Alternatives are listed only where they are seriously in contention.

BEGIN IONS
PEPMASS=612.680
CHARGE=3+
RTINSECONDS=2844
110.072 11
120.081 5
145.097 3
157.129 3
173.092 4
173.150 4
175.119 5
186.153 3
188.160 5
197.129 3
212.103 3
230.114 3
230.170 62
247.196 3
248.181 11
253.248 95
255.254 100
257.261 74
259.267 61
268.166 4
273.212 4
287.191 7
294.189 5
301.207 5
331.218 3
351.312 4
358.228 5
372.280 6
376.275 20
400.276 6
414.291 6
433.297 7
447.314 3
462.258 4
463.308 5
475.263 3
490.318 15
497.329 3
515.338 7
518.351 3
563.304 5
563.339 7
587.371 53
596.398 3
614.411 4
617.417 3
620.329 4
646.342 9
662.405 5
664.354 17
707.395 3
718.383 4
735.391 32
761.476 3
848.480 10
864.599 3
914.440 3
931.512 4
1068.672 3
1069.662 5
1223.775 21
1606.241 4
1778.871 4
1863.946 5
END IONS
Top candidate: [+229.1629]-TMTTALTATQPGGK[+229.1629] - 99%
Modified residues: a TMT 6/10/11-plex tag on the N-terminus and a TMT 6/10/11-plex tag on K14
Monoisotopic mass: 1835.0228 Da
Share of listed intensity explained: 32%
Backbone bonds with an ion: 10 of 13
Source protein: Enoyl reductase (ER) domain-containing protein (KIW84_013055, A0A9D5BJB5)
Protein's organism: Pisum sativum
Observed mass: 1835.018 Da
Residues whose order the peaks leave open: T7-Q10
Annotation: int PGG = 212.10, cleaved tag = 230.17, y4^2 = 294.19, b1 = 331.22, y1 = 376.28, y2 = 433.30, b2 = 462.26, y3 = 490.32, b3 = 563.30, y4 = 587.37, b4-H2O = 646.34, b4 = 664.35, a5 = 707.40, b5 = 735.39, b6 = 848.48, b7-H2O = 931.51

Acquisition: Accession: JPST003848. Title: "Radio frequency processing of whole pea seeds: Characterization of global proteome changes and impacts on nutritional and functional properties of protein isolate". Origin (species): Lathyrus oleraceus subsp. oleraceus. Yellow pea seeds were treated with radio frequency processing and the protein isolate was analysed by TMT-labelled global proteomics. Runs are fractions of two TMT plexes; the mixed conditions are labelled within each run. Conditions of this sample: material: seed protein isolate. Enzyme: trypsin. Spectrometer: Q Exactive.